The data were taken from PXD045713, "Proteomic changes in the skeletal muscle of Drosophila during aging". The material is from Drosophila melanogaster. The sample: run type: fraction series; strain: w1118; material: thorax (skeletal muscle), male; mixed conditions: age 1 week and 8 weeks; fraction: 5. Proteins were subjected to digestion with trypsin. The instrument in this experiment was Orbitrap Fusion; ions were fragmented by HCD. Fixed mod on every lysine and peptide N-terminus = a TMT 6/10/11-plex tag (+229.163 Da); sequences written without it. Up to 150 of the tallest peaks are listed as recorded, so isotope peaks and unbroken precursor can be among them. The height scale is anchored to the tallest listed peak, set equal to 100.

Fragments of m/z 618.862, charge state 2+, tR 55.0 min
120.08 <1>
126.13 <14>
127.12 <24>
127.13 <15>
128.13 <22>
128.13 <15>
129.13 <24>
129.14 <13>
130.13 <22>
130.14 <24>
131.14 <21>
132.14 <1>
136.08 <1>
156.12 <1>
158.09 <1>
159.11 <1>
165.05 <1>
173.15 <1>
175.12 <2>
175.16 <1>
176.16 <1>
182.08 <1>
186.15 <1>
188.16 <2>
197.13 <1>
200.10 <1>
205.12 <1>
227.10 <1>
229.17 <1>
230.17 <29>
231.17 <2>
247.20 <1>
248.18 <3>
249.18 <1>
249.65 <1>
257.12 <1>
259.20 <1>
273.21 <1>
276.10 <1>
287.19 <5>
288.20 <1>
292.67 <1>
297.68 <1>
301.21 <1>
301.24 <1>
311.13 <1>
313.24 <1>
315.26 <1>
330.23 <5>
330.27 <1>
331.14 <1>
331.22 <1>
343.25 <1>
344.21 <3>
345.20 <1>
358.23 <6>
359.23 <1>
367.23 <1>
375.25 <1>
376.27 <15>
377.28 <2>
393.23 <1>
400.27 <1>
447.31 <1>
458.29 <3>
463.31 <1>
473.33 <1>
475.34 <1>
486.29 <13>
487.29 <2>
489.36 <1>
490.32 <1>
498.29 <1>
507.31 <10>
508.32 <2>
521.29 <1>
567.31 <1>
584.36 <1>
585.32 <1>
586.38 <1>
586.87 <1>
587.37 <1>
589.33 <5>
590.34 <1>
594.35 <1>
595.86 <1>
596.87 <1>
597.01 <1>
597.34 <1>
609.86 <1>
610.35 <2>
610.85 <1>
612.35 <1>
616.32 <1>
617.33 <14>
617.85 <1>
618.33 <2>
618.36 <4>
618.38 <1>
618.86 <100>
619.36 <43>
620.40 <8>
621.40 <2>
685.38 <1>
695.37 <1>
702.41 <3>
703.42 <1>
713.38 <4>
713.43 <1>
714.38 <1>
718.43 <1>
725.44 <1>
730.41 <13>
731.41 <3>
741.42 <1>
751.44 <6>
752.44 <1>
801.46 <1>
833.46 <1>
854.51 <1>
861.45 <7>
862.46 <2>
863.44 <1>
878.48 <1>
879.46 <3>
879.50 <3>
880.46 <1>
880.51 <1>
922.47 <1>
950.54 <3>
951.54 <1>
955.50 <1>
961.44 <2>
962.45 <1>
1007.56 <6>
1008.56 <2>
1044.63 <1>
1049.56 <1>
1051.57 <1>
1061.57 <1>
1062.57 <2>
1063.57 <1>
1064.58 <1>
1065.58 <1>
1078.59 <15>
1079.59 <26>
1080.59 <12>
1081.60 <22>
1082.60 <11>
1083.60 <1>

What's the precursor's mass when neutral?
The value is 1235.709 Da, the product of (m/z − 1.00728) and 2.

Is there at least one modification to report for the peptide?
No, none to report.

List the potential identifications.
1) GAQMLMK: 85%

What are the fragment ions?
p 2+ at 618.86, p 2+ 13C at 619.36, cleaved tag at 230.17, reporter at 130.14, reporter at 127.12, reporter at 129.13, reporter at 128.13, reporter at 130.13, reporter at 131.14, reporter at 127.13, reporter at 128.13, y1 at 376.27, reporter at 126.13, b5 at 730.41, reporter at 129.14, b3 at 486.29, y2 at 507.31, b6 at 861.45, b2 at 358.23, y4 at 751.44, a2 at 330.23, b1 at 287.19, b5-NH3 at 713.38, b5 13C at 731.41, a3 at 458.29, a5 at 702.41, y5 at 879.50, y6 at 950.54, p-NH3 2+ at 610.35, cleaved tag 13C at 231.17, b3 13C at 487.29, b6 13C at 862.46, y1 13C at 377.28, y2 13C at 508.32, y4 13C at 752.44, a1 at 259.20, p-NH3 2+ 13C at 610.85, y6 13C at 951.54, a6 at 833.46, y5 13C at 880.51, b5-NH3 13C at 714.38, p-H2O 2+ at 609.86, b2 13C at 359.23, a5 13C at 703.42, reporter 13C at 132.14, int(AQM) at 331.14

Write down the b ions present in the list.
b1, b2, b3, b5 and b6.

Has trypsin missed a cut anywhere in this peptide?
None were missed.